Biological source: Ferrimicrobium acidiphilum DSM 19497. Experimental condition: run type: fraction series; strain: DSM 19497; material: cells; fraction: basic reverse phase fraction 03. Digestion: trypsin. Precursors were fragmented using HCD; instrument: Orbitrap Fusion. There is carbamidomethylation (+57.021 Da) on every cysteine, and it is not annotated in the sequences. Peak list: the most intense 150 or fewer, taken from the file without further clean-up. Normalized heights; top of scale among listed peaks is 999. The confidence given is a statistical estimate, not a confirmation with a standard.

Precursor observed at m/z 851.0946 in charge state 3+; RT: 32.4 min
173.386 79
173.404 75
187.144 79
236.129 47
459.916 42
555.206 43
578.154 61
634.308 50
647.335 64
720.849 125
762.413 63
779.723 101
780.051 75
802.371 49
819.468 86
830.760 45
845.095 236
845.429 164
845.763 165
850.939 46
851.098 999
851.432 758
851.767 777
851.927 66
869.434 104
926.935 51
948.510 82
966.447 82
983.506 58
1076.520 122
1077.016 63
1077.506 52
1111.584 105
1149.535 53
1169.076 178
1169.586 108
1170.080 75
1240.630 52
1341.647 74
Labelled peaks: [(819.468, "y7"), (948.510, "y8"), (1111.584, "y9"), (1240.630, "y10"), (1341.647, "y11"), (869.434, "y15 2+"), (926.935, "y16 2+"), (1076.520, "y19 2+"), (1169.076, "y21 2+"), (720.849, "b14 2+"), (802.371, "b15 2+"), (966.447, "b18 2+"), (647.335, "b13-H2O 2+"), (187.144, "a2"), (845.095, "p-H2O 3+"), (845.429, "p-H2O 3+ isotope"), (845.763, "p-H2O 3+ 2nd isotope"), (1077.016, "y19 2+ isotope"), (1169.586, "y21 2+ isotope"), (1170.080, "y21 2+ 2nd isotope")]
Candidate peptides:
* TLGKDAIDGHTTTEYEAQINFVK: highly likely
PTMs: none | Chemical formula: C112H175N29O39 | Calculated mass: 2550.2602 Da | Precursor error: +0.7 ppm | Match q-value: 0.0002 | Protein match: Lipoprotein LprG (FEAC_11590, A0A0D8FUR9) | Protein's organism: Ferrimicrobium acidiphilum | Precursor neutral mass: 2550.262 Da | Order taken from the database: T1-L2, G3-K4, D5-I7, G9-T12, A17-Q18, I19-K23